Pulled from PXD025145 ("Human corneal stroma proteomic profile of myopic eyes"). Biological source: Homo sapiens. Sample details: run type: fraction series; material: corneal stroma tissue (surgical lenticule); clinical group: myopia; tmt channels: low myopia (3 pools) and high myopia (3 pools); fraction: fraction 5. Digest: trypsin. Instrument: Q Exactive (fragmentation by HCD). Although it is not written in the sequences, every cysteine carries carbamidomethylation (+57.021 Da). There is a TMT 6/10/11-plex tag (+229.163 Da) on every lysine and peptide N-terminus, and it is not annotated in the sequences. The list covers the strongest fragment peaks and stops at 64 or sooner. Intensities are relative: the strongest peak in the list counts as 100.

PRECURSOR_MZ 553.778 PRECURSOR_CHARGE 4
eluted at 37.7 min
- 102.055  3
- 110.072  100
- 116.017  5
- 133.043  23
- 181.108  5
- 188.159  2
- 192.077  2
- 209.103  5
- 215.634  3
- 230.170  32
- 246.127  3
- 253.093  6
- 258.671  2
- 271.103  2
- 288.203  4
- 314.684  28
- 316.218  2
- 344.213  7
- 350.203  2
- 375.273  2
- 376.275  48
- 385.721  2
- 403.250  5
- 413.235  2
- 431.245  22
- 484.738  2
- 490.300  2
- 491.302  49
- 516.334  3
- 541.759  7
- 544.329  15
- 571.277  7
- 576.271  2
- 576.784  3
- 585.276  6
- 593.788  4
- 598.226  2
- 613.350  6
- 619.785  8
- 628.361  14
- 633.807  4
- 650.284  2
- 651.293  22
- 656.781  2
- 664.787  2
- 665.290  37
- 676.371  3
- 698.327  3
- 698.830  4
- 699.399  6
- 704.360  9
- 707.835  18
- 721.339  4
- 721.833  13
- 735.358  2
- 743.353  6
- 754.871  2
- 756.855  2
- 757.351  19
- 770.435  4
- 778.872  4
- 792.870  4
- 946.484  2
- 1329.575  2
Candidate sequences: no confident match